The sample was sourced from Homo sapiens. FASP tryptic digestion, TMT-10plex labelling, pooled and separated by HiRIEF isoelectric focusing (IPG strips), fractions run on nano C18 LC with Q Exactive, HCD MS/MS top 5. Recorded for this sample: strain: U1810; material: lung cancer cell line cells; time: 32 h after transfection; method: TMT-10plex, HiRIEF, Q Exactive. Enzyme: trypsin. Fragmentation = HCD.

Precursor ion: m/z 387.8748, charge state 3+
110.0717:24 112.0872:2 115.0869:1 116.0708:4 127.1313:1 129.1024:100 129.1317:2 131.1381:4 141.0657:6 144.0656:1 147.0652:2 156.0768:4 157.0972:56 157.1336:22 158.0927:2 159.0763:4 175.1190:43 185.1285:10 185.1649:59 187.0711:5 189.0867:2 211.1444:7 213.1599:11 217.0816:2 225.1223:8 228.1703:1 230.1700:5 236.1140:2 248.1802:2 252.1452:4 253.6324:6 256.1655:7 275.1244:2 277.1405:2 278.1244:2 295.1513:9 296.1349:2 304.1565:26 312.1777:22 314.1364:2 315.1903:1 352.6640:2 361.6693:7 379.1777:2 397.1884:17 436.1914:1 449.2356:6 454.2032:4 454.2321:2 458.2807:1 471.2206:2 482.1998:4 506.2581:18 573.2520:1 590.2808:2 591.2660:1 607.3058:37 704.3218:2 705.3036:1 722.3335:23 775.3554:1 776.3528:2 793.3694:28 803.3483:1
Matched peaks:
110.0717 → immonium H
112.0872 → immonium R-NH3
129.1024 → a(1)
141.0657 → TG-H2O internal
157.0972 → b(1)
157.1336 → IA-CO internal
158.0927 → y(1)-NH3
159.0763 → TG internal
175.1190 → y(1)
185.1285 → IA internal
185.1649 → VI-CO internal
187.0711 → AD internal
189.0867 → DT-CO internal
213.1599 → VI internal
217.0816 → DT internal
225.1223 → y(3)(2+)
228.1703 → a(2)
253.6324 → y(4)(2+)
256.1655 → b(2)
275.1244 → HH internal
278.1244 → TGH-H2O internal
295.1513 → y(2)-NH3
296.1349 → TGH internal
304.1565 → y(5)(2+)
312.1777 → y(2)
352.6640 → y(6)-H2O(2+)
361.6693 → y(6)(2+)
397.1884 → y(7)(2+)
449.2356 → y(3)
506.2581 → y(4)
590.2808 → y(5)-NH3
607.3058 → y(5)
704.3218 → y(6)-H2O
705.3036 → y(6)-NH3
722.3335 → y(6)
775.3554 → y(7)-H2O
793.3694 → y(7)
Proposed sequence: [Carbamyl]-LVIADTGHHR [very high, 99%]
Chemical formula: C49H80N18O15 | Calculated mass: 1160.6051 Da | Error: -2.1 ppm | Matched intensity: 90% | Measured neutral mass: 1160.603 Da